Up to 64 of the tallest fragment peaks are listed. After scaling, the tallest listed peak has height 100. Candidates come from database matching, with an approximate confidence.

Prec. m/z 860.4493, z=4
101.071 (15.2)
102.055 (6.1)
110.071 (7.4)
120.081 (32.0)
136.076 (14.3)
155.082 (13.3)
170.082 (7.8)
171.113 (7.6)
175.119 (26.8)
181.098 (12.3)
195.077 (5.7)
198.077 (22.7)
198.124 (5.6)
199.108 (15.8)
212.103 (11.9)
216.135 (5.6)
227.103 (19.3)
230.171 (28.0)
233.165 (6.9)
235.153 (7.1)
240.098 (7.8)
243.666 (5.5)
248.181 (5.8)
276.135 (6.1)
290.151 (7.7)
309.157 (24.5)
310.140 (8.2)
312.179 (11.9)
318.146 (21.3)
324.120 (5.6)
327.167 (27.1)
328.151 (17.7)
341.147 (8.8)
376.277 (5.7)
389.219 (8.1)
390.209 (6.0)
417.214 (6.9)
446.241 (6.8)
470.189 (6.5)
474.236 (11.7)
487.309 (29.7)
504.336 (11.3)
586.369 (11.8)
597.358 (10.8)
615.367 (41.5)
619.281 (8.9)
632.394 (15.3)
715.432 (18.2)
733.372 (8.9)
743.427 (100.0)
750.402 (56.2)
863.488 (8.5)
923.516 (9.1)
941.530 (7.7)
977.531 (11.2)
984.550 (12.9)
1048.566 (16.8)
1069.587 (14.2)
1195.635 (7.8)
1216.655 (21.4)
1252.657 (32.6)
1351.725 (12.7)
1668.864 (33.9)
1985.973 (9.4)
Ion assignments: 101.071: immonium Q | 102.055: a1 | 110.071: immonium H | 120.081: immonium F | 136.076: immonium Y | 155.082: internal-PG | 171.113: internal-PT-CO | 175.119: y1 | 181.098: internal-PT-H2O | 199.108: internal-PT | 212.103: internal-NP | 227.103: internal-PE | 230.171: cleaved tag | 235.153: b2-H2O++ | 276.135: internal-QF | 309.157: internal-QPT-H2O | 310.140: internal-PET-H2O | 312.179: y2 | 318.146: internal-PGY | 327.167: internal-QPT | 328.151: internal-PET | 341.147: internal-NPE | 389.219: internal-QFI | 417.214: internal-PGYV | 446.241: internal-FANL | 474.236: internal-PTQF | 487.309: b2 | 597.358: b3-H2O | 615.367: b3 | 715.432: a4 | 733.372: y6-NH3 | 743.427: b4 | 750.402: y6 | 863.488: y7 | 923.516: b6-H2O | 941.530: b6 | 977.531: y8 | 1048.566: y9 | 1069.587: b7 | 1195.635: y10 | 1216.655: b8 | 1252.657: y11 | 1351.725: y12 | 1668.864: y15
Candidate sequences: {"[+42.0106]-SK[+229.1629]QQPTQFINPETPGYVGFANLPNQVHR": "very strong, 99%"}
Modifications: acetylation on the N-terminus and a TMT 6/10/11-plex tag on K2
Monoisotopic mass: 3437.7683 Da
Precursor mass error: -0.1 ppm
Explained intensity: 82%
Bond coverage: 16 of 27
Protein match: Septin-2 (SEPTIN2, Q15019)
Taxon: Homo sapiens
Precursor neutral mass: 3437.768 Da
Order not fixed by the main ion series: S1-K2, P5-T6, I9-T13, P14-Y16, P23-V26

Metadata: The sample was taken from Homo sapiens. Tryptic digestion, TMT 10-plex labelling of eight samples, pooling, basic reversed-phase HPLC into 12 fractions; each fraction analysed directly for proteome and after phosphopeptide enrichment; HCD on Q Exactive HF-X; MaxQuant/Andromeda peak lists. The sample: strain: iPSC line with NKX2-1 GFP and SFTPC tdTomato reporters; material: iPSC-derived alveolar epithelial type 2 cells; genotype: doxycycline-inducible KRAS G12D in AAVS1; extract: whole proteome; tmt mix: doxycycline vs vehicle. The sample was digested using trypsin. The measurements were made on Q Exactive HF-X. Multiply charged fragments may be listed at their singly charged m/z, since the data were charge-deconvoluted.